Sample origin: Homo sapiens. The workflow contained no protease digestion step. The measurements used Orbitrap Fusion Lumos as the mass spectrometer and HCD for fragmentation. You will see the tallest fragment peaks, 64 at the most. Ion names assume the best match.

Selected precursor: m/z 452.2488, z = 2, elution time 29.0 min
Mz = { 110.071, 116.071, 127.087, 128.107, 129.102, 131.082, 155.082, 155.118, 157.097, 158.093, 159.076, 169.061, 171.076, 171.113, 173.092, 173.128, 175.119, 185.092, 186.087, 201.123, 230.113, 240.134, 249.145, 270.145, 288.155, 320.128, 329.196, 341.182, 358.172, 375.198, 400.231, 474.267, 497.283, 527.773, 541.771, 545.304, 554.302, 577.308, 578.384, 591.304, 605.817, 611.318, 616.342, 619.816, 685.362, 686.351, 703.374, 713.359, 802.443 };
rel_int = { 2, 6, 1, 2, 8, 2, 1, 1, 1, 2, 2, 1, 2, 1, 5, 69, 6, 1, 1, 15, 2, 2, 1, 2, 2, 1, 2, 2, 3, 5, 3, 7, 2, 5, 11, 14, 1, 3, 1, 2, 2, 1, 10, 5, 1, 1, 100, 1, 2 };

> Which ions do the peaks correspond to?
175.119 = y1 +R | 375.198 = y3 +AE | 474.267 = y4 +V | 545.304 = y5 +A | 616.342 = y6 +A | 703.374 = y7 +S | 802.443 = y8 +V | 201.123 = b2 +TV | 288.155 = b3 +S | 158.093 = y1-NH3 | 358.172 = y3-NH3 | 685.362 = y7-H2O | 686.351 = y7-NH3 | 270.145 = b3-H2O | 341.182 = b4-H2O | 173.128 = a2 | 131.082 = int. SA-CO | 159.076 = int. SA | 171.113 = int. AV | 230.113 = int. SAA

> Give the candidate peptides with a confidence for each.
TVSAAVAER (confidence 99%)

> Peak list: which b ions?
b2 and b3.

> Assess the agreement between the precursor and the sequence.
With a calculated m/z of 452.2483, the error comes to +1.0 ppm.

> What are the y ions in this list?
y1, y3, y4, y5, y6, y7 and y8.